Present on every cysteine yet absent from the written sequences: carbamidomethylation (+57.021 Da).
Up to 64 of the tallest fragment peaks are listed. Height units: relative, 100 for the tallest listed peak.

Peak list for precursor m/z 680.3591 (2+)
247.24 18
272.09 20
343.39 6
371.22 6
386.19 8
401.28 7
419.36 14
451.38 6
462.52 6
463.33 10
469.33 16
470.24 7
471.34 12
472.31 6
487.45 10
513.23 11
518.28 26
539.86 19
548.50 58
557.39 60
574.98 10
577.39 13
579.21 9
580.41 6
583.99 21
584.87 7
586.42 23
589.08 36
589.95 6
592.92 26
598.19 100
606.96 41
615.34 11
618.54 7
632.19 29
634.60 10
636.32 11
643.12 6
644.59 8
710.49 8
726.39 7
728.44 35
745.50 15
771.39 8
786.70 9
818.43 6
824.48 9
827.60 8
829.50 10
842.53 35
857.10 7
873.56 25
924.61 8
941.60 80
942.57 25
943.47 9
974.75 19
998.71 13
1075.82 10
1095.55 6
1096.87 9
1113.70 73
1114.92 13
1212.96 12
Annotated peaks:
| m/z | ion |
|---|---|
| 247.24 | y2 |
| 386.19 | b4 |
| 401.28 | y4-H2O |
| 419.36 | y4 |
| 469.33 | b5-H2O |
| 471.34 | b9^2 |
| 487.45 | b5 |
| 518.28 | y5 |
| 557.39 | b11^2 |
| 606.96 | b12^2 |
| 615.34 | y6-NH3 or b6 |
| 643.12 | y12-H2O^2 |
| 710.49 | b7-H2O |
| 728.44 | b7 |
| 745.50 | y7 |
| 824.48 | b8-H2O |
| 842.53 | b8 |
| 873.56 | y8 |
| 924.61 | b9-NH3 |
| 941.60 | b9 |
| 942.57 | b9+i |
| 974.75 | y9 |
| 998.71 | b10 |
| 1095.55 | b11-H2O |
| 1113.70 | b11 |
ID: GLNTTKLNVGDVE [99%]
Modifications: none; Formula: C57H98N16O22; Theoretical neutral mass: 1358.7042 Da; Error: -0.4 ppm; Intensity explained: 50%; Cleavages seen: 9 of 12; From protein: Triosephosphate isomerase (tpi1, P07669); Location: 26-38; Taxon: Schizosaccharomyces pombe; Precursor neutral mass: 1358.704 Da; Residues the ladder does not order: G1-T4

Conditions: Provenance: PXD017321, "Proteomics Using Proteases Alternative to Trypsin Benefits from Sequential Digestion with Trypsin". Sample: Schizosaccharomyces pombe OY26. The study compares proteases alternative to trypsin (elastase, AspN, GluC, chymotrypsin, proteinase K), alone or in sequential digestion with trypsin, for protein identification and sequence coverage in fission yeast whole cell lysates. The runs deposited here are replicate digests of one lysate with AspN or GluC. Cells lysed in RIPA with protease inhibitors, short in-gel run on 4-12% Bis-Tris gel, reduction/alkylation, in-gel digestion (AspN or GluC, 16 h), C18 StageTip desalting; nanoLC C18 110 min gradient, Orbitrap Elite, top-20 CID in ion trap. The proteins were cleaved with Glu-C. Instrument: LTQ Orbitrap Elite; fragmentation: CID. Low-resolution MS/MS; allow 0.5 m/z on fragment masses.